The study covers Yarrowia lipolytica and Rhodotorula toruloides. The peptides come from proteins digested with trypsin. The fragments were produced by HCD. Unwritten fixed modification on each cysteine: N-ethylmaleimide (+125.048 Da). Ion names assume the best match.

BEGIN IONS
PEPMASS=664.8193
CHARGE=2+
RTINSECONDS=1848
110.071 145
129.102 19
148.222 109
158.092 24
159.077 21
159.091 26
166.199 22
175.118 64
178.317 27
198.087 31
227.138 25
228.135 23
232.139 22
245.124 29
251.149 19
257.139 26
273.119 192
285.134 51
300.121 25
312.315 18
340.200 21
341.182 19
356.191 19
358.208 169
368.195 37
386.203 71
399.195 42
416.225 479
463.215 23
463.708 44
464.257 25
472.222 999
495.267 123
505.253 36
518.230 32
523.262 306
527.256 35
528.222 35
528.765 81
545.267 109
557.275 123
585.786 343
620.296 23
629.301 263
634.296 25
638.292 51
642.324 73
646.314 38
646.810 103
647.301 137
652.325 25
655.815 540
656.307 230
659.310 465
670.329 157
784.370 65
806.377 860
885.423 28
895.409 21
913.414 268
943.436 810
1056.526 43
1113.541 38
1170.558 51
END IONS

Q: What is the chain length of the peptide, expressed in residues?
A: Residue count: 13.

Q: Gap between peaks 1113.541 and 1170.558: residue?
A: The spacing comes out at 57.017. That corresponds to glycine (G), residue mass 57.021.

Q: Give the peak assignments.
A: 175.118: y1 | 232.139: y2 | 416.225: y4 | 545.267: y5 | 659.310: y6 | 806.377: y7 | 943.436: y8 | 472.222: y8++ | 1056.526: y9 | 528.765: y9++ | 1113.541: y10 | 557.275: y10++ | 1170.558: y11 | 585.786: y11++ | 629.301: y12++ | 159.077: b2 | 273.119: b4 | 386.203: b5 | 523.262: b6 | 670.329: b7 | 784.370: b8 | 913.414: b9 | 158.092: y1-NH3 | 399.195: y4-NH3 | 527.256: y5-H2O | 463.215: y8-H2O++ | 463.708: y8-NH3++ | 620.296: y12-H2O++ | 198.087: b3-H2O | 368.195: b5-H2O | 505.253: b6-H2O | 652.325: b7-H2O | 895.409: b9-H2O | 245.124: a4 | 358.208: a5 | 495.267: a6 | 885.423: a9 | 655.815: precursor-H2O++ | 656.307: precursor-NH3++ | 228.135: internal GGI | 251.149: internal IH | 257.139: internal HF-CO | 285.134: internal HF | 528.222: internal HFNE | 110.071: immonium H

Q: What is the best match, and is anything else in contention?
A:
  ASGGIHFNEPSGR	99%